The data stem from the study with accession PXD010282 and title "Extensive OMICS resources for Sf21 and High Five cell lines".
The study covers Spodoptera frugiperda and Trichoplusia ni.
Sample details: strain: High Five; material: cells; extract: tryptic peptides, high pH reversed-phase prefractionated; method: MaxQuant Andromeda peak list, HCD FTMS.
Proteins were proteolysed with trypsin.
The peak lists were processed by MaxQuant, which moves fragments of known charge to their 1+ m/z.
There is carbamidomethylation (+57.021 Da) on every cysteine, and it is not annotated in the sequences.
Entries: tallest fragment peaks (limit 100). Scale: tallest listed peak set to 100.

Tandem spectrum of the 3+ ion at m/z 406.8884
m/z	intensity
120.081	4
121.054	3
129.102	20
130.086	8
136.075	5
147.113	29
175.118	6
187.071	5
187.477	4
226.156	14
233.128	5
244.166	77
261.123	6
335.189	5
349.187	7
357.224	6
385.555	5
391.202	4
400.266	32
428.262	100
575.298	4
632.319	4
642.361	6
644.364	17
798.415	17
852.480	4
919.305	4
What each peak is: 147.113 = y1, 244.166 = y2, 644.364 = y6, 357.224 = b3, 428.262 = b4, 575.298 = b5, 632.319 = b6, 129.102 = y1-H2O, 130.086 = y1-NH3, 226.156 = y2-H2O, 798.415 = b8-CH4SO, 400.266 = a4, 385.555 = prec-CH4SO³⁺, 187.071 = GE internal
Best candidate: RLSAM[Oxidation]GETLPK
How sure: confident
Other contenders: -
Formula: C51H91N15O17S; Theoretical neutral mass: 1217.6438 Da; Precursor error: -0.4 ppm; Intensity explained: 85%; Taxon: Trichoplusia ni; Observed mass: 1217.643 Da; Residues whose order the peaks leave open: R1-S3, E7-L9